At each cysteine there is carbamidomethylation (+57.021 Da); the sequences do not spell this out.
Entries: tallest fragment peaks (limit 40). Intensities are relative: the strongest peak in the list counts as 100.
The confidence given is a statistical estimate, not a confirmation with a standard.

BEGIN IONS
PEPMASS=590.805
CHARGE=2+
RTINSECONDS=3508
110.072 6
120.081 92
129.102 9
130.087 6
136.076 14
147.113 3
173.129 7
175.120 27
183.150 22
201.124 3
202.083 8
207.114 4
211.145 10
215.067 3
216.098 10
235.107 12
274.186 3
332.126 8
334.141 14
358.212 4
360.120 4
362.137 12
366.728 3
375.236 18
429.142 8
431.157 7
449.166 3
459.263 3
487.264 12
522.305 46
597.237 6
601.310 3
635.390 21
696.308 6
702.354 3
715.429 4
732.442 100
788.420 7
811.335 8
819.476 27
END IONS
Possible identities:
1) (ac)-GDFSPLFTVR (very strong)
Calculated monoisotopic mass: 1179.5924 Da
Backbone bonds with an ion: 8 of 9
Protein match: F-box/LRR-repeat protein 14 (FBXL14, Q8N1E6)
Location: 402-411
Protein's organism: Homo sapiens
Order not shown by the fragments: G1-D2
What each peak is:
  120.081 imm(F)
  173.129 int. TV-CO
  175.120 y1
  183.150 int. PL-CO
  201.124 int. TV
  207.114 int. FS-CO
  211.145 int. PL
  215.067 b2
  235.107 int. FS
  274.186 y2
  334.141 a3
  358.212 y3-NH3
  362.137 b3
  366.728 y6++
  375.236 y3
  431.157 b4-H2O
  449.166 b4
  459.263 int. PLFT
  522.305 y4
  635.390 y5
  732.442 y6
  819.476 y7

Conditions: Species sampled: Homo sapiens. Enzyme: trypsin. The fragments were produced by HCD.